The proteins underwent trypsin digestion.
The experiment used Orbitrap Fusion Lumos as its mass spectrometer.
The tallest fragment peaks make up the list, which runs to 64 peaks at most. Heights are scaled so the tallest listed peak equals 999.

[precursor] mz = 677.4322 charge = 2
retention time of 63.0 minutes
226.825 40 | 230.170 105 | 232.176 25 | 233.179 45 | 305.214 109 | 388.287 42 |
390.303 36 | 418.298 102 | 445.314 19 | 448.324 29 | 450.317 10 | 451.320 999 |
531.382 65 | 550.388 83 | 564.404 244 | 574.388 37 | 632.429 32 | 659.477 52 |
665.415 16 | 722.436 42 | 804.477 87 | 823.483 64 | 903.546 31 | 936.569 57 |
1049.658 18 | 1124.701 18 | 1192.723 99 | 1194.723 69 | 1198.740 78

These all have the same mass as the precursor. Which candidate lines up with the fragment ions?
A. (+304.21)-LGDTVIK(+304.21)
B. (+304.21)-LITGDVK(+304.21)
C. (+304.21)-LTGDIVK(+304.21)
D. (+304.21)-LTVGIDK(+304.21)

Chosen: B ((+304.21)-LITGDVK(+304.21)). For the b and y ions, the match counts are 5 for A, 11 for B, 6 for C and 4 for D.

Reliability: 0.99
Assignments:
tag ion 305.214
a1+ 390.303
b1+ 418.298
y1+ 451.320
b2+ 531.382
y2+ 550.388
b3+ 632.429
y3+ 665.415
y4+ 722.436
b5+ 804.477
y5+ 823.483
b6+ 903.546
y6+ 936.569